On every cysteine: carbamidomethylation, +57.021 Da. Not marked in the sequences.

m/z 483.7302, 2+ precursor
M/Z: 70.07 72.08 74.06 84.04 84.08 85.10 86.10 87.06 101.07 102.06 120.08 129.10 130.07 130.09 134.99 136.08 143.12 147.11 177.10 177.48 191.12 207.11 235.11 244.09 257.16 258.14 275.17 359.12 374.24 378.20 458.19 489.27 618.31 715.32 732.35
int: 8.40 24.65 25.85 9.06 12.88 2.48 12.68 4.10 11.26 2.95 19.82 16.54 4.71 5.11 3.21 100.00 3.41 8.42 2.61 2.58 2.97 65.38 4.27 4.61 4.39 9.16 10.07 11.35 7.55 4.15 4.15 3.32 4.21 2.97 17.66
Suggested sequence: AYNEDVQK
Posterior probability: 0.99
Alternative assignments: none found
Modified residues: none | Monoisotopic mass: 965.4454 Da | Mass error: +0.4 ppm | Backbone bonds with an ion: 6 of 7 | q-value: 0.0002 | Protein: Sodium/potassium-transporting ATPase subunit beta (atp1b1a, Q6NYH5) | Species: Danio rerio | Measured neutral mass: 965.446 Da | Order not fixed by the main ion series: A1-Y2
Peak assignments: 147.11 -> y1, 275.17 -> y2, 374.24 -> y3, 489.27 -> y4, 618.31 -> y5, 732.35 -> y6, 235.11 -> b2, 129.10 -> y1-H2O, 130.09 -> y1-NH3, 257.16 -> y2-H2O, 258.14 -> y2-NH3, 715.32 -> y6-NH3, 207.11 -> a2, 244.09 -> internal NE, 359.12 -> internal NED, 458.19 -> internal NEDV, 72.08 -> imm(V), 84.04 -> imm(E-H2O), 84.08 -> imm(K-NH3), 87.06 -> imm(N), 101.07 -> imm(Q), 102.06 -> imm(E), 136.08 -> imm(Y)

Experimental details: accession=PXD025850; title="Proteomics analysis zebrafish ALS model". Species sampled: Danio rerio. The sample: material: whole larvae; time: 6 days post fertilization. Digest: trypsin. Note that the instrument was Q Exactive.